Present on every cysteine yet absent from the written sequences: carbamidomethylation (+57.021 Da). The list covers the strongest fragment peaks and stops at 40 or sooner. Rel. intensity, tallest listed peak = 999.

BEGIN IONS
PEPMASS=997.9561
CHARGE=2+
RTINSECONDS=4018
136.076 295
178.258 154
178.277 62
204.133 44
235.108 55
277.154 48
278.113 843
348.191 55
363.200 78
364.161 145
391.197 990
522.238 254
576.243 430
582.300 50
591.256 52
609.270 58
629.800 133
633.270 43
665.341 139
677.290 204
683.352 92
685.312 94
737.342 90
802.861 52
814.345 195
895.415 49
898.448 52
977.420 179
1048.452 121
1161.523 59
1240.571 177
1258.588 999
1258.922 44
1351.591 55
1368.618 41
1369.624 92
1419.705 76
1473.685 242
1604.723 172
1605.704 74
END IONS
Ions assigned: imm(Y) at 136.076; y2 at 204.133; internal AY at 235.108; internal YL at 277.154; b2 at 278.113; internal LAY at 348.191; a3 at 363.200; y3 at 364.161; b3 at 391.197; b4 at 522.238; y5 at 576.243; internal PLAYH at 582.300; b5-H2O at 591.256; b5 at 609.270; y11^2 at 629.800; y6 at 677.290; internal PLAYHT at 683.352; y12-NH3^2 at 685.312; y14^2 at 802.861; y7 at 814.345; y8 at 977.420; y9 at 1048.452; y10 at 1161.523; y11-H2O at 1240.571; y11 at 1258.588; y12-H2O at 1368.618; y12-NH3 at 1369.624; y13 at 1473.685; y14 at 1604.723
Rank 1: (+43.01)-AYLMSQPLAYHTPDCGK - 90%
Mods: carbamylation on the N-terminus
Elemental formula: C87H131N23O27S2
Theoretical neutral mass: 1993.9026 Da
From protein: Betaine--homocysteine S-methyltransferase 1 (Bhmt, O35490)
Species: Mus musculus
Observed mass: 1993.898 Da
Order not fixed by the main ion series: A1-Y2, P13-D14, G16-K17

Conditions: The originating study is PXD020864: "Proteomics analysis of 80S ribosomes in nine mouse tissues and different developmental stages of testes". Organism(s): Mus musculus. The digestion used trypsin. Measured on Orbitrap Fusion Lumos (HCD).